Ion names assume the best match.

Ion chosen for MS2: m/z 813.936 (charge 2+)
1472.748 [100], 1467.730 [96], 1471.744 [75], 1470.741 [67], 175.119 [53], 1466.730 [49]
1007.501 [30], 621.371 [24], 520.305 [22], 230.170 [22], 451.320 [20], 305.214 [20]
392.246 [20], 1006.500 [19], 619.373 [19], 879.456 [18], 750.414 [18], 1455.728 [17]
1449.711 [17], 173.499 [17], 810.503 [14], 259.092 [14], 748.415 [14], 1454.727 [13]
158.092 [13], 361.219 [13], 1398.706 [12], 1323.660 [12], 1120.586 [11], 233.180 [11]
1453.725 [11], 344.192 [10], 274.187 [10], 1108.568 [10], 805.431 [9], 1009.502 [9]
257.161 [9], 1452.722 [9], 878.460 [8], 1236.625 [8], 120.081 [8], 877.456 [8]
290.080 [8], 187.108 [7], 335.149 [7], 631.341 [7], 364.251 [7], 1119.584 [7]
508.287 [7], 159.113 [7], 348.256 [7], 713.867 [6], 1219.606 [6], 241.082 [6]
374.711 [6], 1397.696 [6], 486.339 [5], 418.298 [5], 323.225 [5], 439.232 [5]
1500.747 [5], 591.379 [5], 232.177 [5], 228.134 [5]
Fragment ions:
m/z 175.119: y1
m/z 274.187: y2
m/z 361.219: y3
m/z 508.287: y4
m/z 621.371: y5
m/z 750.414: y6
m/z 879.456: y7
m/z 392.246: b1
m/z 520.305: b2
m/z 619.373: b3
m/z 748.415: b4
m/z 877.456: b5
m/z 1006.500: b6
m/z 1119.584: b7
m/z 158.092: y1-NH3
m/z 257.161: y2-NH3
m/z 344.192: y3-NH3
m/z 364.251: a1
m/z 591.379: a3
m/z 120.081: F immonium
m/z 305.214: cleaved tag
m/z 878.460: b5 isotope
Interpretation: (tmtpro)-SQVEEELFSVR, very high, 99%
Modifications: a TMTpro tag on the N-terminus
Theoretical neutral mass: 1625.8585 Da
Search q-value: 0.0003
Taxon: Rattus norvegicus
Residues whose order the peaks leave open: none

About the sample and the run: Sample organism: Rattus norvegicus. Conditions of this sample: material: whole brain. Proteins were digested with trypsin. For these measurements the instrument was Orbitrap Fusion and fragmentation was done by HCD.